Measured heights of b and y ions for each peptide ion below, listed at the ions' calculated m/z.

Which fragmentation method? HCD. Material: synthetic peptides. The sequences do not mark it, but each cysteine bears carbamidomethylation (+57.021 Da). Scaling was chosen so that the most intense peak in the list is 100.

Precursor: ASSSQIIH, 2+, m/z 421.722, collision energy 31
156.077[100] y1,
159.076[30] b2,
269.161[61] y2,
299.171[5] y5^2+,
382.245[25] y3,
510.303[13] y4,
597.336[30] y5,
684.367[33] y6,
771.400[12] y7

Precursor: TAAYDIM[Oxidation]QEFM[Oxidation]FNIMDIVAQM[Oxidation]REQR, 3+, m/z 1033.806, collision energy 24
173.092[40] b2,
244.129[90] b3,
407.193[31] b4,
467.730[19] y7^2+,
517.264[27] y8^2+,
522.219[60] b5,
631.320[19] y10^2+,
635.304[58] b6,
782.339[29] b7,
810.403[19] y13^2+,
883.937[29] y14^2+,
957.455[31] y15^2+,
1030.989[83] y16^2+,
1095.511[83] y17^2+,
1146.605[21] y9,
1159.540[67] y18^2+,
1233.058[100] y19^2+,
1289.600[42] y20^2+,
1347.113[56] y21^2+

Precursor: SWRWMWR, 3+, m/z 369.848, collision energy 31
175.119[41] y1,
274.119[6] b2,
308.653[1] b4^2+,
361.198[47] y2,
417.713[79] y5^2+,
430.220[14] b3,
492.239[24] y3,
510.753[100] y6^2+,
616.299[5] b4,
678.318[26] y4

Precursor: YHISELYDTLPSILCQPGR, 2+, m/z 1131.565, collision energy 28
301.130[46] b2,
329.193[17] y3,
414.214[43] b3,
457.252[4] y4,
501.246[7] b4,
617.282[11] y5,
630.288[17] b5,
730.366[17] y6,
743.372[30] b6,
843.451[2] y7,
906.436[20] b7,
930.483[4] y8,
1021.463[17] b8,
1027.535[100] y9,
1050.033[7] y18^2+,
1140.619[15] y10,
1235.594[35] b10,
1241.667[22] y11,
1356.694[22] y12,
1519.757[24] y13,
1632.841[7] y14,
1761.884[2] y15,
1848.916[7] y16

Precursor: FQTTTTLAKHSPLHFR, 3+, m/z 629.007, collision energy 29
175.119[6] y1,
276.134[31] b2,
322.187[2] y2,
377.182[5] b3,
447.241[5] y7^2+,
459.246[2] y3,
511.288[4] y8^2+,
603.349[5] y10^2+,
653.873[5] y11^2+,
669.383[18] y5,
704.396[8] y12^2+,
754.920[22] y13^2+,
756.415[16] y6,
805.444[100] y14^2+,
869.473[6] y15^2+,
893.474[20] y7,
1021.569[6] y8,
1092.606[3] y9

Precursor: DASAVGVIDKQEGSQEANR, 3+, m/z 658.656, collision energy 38
175.119[25] y1,
187.071[67] b2,
274.103[47] b3,
289.162[9] y2,
345.140[30] b4,
360.199[35] y3,
381.180[5] y7^2+,
444.209[6] b5,
489.242[24] y4,
501.230[14] b6,
573.779[27] y10^2+,
617.300[18] y5,
631.292[19] y11^2+,
679.333[8] b14^2+,
687.834[18] y12^2+,
704.332[20] y6,
737.368[5] y13^2+,
761.354[100] y7,
765.879[27] y14^2+,
815.413[10] y15^2+,
850.932[3] y16^2+,
890.396[96] y8,
894.448[4] y17^2+,
1018.455[85] y9,
1146.550[29] y10,
1261.577[42] y11,
1374.661[13] y12,
1530.751[1] y14

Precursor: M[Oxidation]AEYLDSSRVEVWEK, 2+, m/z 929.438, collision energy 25
276.155[50] y2,
462.235[100] y3,
1119.579[50] y9,
1396.641[100] b12

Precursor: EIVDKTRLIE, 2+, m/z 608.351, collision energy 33
243.134[54] b2,
380.240[15] y6^2+,
437.753[15] y7^2+,
478.282[8] b8^2+,
487.287[46] y8^2+,
530.330[35] y4,
543.830[19] y9^2+,
631.377[96] y5,
759.472[58] y6,
874.499[100] y7,
973.568[92] y8

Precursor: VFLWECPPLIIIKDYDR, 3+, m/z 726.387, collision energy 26
175.119[5] y1,
247.144[72] b2,
360.228[28] b3,
453.209[6] y3,
461.753[1] y7^2+,
546.307[7] b4,
568.236[5] y4,
623.364[7] y10^2+,
671.890[100] y11^2+,
675.350[4] b5,
696.331[5] y5,
751.905[73] y12^2+,
809.415[6] y6,
816.427[66] y13^2+,
835.381[2] b6,
909.466[68] y14^2+,
922.499[8] y7,
966.008[31] y15^2+,
1035.583[4] y8,
1039.543[2] y16^2+,
1245.720[6] y10,
1342.773[12] y11,
1502.804[2] y12

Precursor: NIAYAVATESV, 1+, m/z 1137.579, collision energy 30
118.086[1] y1,
205.118[4] y2,
228.134[72] b2,
299.171[100] b3,
435.209[5] y4,
462.235[55] b4,
506.246[6] y5,
533.272[93] b5,
605.314[2] y6,
632.340[50] b6,
703.377[18] b7,
804.425[6] b8

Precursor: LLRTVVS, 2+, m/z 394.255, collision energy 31
106.050[31] y1,
205.118[9] y2,
227.175[3] b2,
242.666[2] b4^2+,
292.200[2] b5^2+,
383.277[12] b3,
484.324[31] b4,
561.336[13] y5,
583.393[100] b5,
674.420[11] y6,
682.461[20] b6